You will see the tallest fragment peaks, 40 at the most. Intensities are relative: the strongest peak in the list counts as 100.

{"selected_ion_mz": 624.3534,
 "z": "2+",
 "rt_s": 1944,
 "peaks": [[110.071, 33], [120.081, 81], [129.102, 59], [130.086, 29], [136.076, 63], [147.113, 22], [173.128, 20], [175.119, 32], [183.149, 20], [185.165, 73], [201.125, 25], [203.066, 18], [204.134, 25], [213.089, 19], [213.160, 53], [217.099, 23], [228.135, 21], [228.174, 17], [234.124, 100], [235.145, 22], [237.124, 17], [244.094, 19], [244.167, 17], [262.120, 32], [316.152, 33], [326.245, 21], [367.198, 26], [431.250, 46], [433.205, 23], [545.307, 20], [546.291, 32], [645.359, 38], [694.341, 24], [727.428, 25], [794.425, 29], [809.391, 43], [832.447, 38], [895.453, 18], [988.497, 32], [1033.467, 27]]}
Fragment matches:
y1 +K	147.113
y2 +G	204.134
y3 +Y	367.198
y8	809.391
b2 +IV	213.160
b3 +I	326.245
y1-H2O	129.102
y1-NH3	130.086
a2	185.165
internal-DAG	244.094
Y immonium	136.076
Rank 1: IVILDAGAQYGK (prob. 0.99)
Modified residues: none
Molecular formula: C57H94N14O17
Theoretical neutral mass: 1246.6921 Da
Backbone bonds with an ion: 6 of 11
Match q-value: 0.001
Measured neutral mass: 1246.692 Da

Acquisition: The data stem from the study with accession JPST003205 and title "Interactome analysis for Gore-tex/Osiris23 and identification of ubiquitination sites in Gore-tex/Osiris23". The sample is from Drosophila melanogaster. Sample details: strain: Schneider 2 (S2) cells; material: cultured cells; medium: Sf-900II serum-free medium. The proteins had been digested by trypsin.